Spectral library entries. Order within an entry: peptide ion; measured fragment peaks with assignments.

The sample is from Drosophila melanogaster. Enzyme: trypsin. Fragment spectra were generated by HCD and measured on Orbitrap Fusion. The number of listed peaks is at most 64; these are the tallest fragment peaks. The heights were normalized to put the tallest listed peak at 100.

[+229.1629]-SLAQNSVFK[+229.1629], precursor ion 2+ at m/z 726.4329
173.149 4, 175.156 3, 176.159 6, 186.153 5, 188.159 7,
230.170 100 "intact tag", 248.180 3, 273.212 3, 287.191 2, 289.207 14 "a1",
299.191 3, 301.243 5, 315.259 8, 317.202 49 "b1", 343.254 4,
376.275 46 "y1", 386.296 2, 402.291 20 "a2", 412.275 4 "b2-H2O", 430.285 42 "b2",
471.312 3, 473.328 9 "a3", 501.323 40 "b3", 518.349 6, 523.343 54 "y2",
539.329 4, 572.360 3, 601.386 9 "a4", 622.412 15 "y3", 629.381 31 "b4",
646.408 3, 673.407 4, 709.444 23 "y4", 715.430 5 "a5", 717.429 7 "p-H2O++",
717.922 21 "p-NH3++", 743.424 24 "b5", 748.454 11, 802.461 9 "a6", 806.459 4 "y5-NH3",
812.446 7 "b6-H2O", 823.487 24 "y5", 830.456 34 "b6", 884.502 3, 901.530 10 "a7",
911.514 7 "b7-H2O", 912.503 3 "b7-NH3", 929.525 23 "b7", 933.535 3 "y6-H2O", 934.518 8 "y6-NH3",
946.556 3, 951.545 15 "y6", 1022.582 20 "y7", 1048.599 3 "a8", 1076.593 11 "b8",
1094.603 5, 1135.667 9 "y8", 1222.698 11, 1276.715 5, 1277.711 7,
1279.719 6, 1293.735 15, 1294.735 30, 1296.742 29
Estimated confidence: 99%

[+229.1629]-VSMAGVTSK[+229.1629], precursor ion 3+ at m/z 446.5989
143.081 1, 149.023 1, 149.045 1, 157.097 1 "internal GV", 161.092 4 "internal TS-CO",
167.055 2, 171.076 2 "internal TS-H2O", 176.159 1, 188.159 1, 189.087 2 "internal TS",
201.123 3 "internal VT", 208.147 2, 225.042 1, 230.170 27 "intact tag", 232.157 2 "y2++",
248.180 1, 251.662 3, 258.144 2 "internal GVT", 260.161 2, 264.670 2,
273.212 1, 301.243 9 "a1", 309.677 1, 310.150 2, 329.238 17 "b1",
359.027 3, 359.212 1, 359.248 1 "y1-NH3", 360.027 4, 361.024 5,
376.275 38 "y1", 386.259 1, 388.275 3 "a2", 398.259 4 "b2-H2O", 416.270 35 "b2",
438.245 1, 462.303 1, 463.306 68 "y2", 464.224 2, 473.291 1,
502.317 1, 517.299 1, 519.315 13 "a3", 520.326 2, 528.333 4,
529.299 5 "b3-H2O", 546.345 3 "y3-H2O", 547.310 48 "b3", 549.310 1, 563.350 1,
564.354 60 "y3", 574.339 3, 590.352 8 "a4", 618.347 42 "b4", 631.379 2,
647.373 5 "a5", 657.358 1 "b5-H2O", 663.423 2 "y4", 674.364 2, 675.368 100 "b5",
702.433 2 "y5-H2O", 720.443 2 "y5", 746.442 8 "a6", 774.436 6 "b6"
Estimated confidence: 99%